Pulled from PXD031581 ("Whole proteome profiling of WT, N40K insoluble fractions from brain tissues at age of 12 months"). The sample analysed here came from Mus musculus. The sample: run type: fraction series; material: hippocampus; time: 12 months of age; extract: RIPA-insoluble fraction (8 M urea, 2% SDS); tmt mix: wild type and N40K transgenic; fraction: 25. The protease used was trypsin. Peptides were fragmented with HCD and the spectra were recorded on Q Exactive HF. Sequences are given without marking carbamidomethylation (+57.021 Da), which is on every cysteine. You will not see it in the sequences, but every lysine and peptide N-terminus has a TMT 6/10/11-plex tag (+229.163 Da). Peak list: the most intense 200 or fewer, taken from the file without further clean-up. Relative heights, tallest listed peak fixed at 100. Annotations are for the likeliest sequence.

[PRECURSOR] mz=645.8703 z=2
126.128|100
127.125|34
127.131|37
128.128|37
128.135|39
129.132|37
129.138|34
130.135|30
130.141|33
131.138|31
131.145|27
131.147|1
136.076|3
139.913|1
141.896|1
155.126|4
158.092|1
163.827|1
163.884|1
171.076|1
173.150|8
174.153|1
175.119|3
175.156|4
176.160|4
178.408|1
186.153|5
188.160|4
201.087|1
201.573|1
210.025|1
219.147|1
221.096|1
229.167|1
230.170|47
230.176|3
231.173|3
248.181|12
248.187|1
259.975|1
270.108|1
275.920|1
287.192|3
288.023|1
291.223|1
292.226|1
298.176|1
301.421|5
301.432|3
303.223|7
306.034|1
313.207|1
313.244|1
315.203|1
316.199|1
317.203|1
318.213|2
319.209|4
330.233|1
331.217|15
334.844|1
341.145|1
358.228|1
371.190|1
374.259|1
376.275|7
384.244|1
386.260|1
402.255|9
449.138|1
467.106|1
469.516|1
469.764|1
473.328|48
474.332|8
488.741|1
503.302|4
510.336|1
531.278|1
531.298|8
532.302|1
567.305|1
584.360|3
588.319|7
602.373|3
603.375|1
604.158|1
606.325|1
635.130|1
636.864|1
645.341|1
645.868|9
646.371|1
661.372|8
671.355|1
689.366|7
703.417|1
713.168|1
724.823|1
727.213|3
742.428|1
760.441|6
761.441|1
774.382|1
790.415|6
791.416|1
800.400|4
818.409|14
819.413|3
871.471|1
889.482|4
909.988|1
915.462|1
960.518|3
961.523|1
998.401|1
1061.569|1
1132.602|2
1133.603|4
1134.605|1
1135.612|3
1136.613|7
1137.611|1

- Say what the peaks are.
  376.275,y1 +K
473.328,y2 +P
602.373,y3 +E
703.417,y4 +T
760.441,y5 +G
889.482,y6 +E
960.518,y7 +A
331.217,b1 +T
402.255,b2 +A
531.298,b3 +E
588.319,b4 +G
689.366,b5 +T
818.409,b6 +E
915.462,b7 +P
584.360,y3-H2O
742.428,y5-H2O
871.471,y6-H2O
384.244,b2-H2O
671.355,b5-H2O
800.400,b6-H2O
303.223,a1
374.259,a2
503.302,a3
661.372,a5
790.415,a6
636.864,precursor-H2O++
645.868,precursor++
201.087,int. AE
230.170,cleaved tag
126.128,tag reporter
127.125,tag reporter
127.131,tag reporter
128.128,tag reporter
128.135,tag reporter
129.132,tag reporter
129.138,tag reporter
130.135,tag reporter
130.141,tag reporter
131.138,tag reporter
131.145,tag reporter
131.147,tag reporter
231.173,cleaved tag M+1
474.332,y2 M+1
532.302,b3 M+1
603.375,y3 M+1
646.371,precursor++ M+1
761.441,y5 M+1
791.416,a6 M+1
819.413,b6 M+1
961.523,y7 M+1

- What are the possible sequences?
  TAEGTEPK, near certain

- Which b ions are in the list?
  b1, b2, b3, b4, b5, b6 and b7.

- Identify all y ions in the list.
  y1, y2, y3, y4, y5, y6 and y7.